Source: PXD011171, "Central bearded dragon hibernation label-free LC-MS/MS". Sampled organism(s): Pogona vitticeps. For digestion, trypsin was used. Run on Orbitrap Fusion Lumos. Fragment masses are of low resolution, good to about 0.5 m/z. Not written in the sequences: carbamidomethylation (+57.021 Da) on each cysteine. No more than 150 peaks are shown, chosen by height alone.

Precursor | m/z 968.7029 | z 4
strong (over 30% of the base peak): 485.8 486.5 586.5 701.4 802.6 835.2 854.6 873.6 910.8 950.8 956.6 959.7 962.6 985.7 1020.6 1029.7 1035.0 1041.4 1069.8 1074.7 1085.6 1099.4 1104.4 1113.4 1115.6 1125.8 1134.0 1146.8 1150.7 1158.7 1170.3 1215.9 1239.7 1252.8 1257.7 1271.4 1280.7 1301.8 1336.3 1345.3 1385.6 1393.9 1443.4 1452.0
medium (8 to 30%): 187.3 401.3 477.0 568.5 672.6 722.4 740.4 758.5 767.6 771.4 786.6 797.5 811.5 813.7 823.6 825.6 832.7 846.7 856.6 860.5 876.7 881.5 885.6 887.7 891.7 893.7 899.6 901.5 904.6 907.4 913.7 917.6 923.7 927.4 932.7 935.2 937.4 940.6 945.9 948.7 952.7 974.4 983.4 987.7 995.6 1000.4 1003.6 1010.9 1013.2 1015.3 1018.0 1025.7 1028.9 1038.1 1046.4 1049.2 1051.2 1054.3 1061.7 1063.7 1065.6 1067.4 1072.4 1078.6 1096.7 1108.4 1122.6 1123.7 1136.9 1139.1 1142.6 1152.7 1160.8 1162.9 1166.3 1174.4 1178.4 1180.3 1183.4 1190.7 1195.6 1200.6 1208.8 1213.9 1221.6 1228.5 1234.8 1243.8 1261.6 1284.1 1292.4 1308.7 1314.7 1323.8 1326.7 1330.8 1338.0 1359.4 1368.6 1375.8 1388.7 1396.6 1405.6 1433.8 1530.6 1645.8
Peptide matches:
* EGPYVGHIMEGSPTGSTVMHVTAFDADDPATDNALLR (99%)
Modified residues: none
Chemical formula: C166H255N45O58S2
Monoisotopic mass: 3870.7829 Da
Mass error: -0.1 ppm
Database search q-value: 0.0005
Protein match: Cadherin-13 (CDH13, A0A6J0UAB1)
Position in protein: 248-284
Species: Pogona vitticeps
Observed mass: 3870.782 Da
Order taken from the database: E1-H7, I8-S12, P13-H20, V21-A23, D25-A26, N33-A34, L35-R37
Matched peaks: y3 = 401.3; y9++ = 485.8; y5 = 586.5; y6 = 701.4; b7 = 740.4; y7 = 802.6; y8 = 873.6; b18-H2O++ or b26+++ = 891.7; b20-H2O++ = 1025.7; b20++ = 1035.0; y10 = 1085.6; a11 or y33+++ = 1142.6; b23++ = 1170.3; y11 = 1200.6; b24-H2O++ = 1234.8; b24++ = 1243.8; b12 = 1257.7; a13 = 1326.7; y13-H2O = 1368.6; b28++ = 1452.0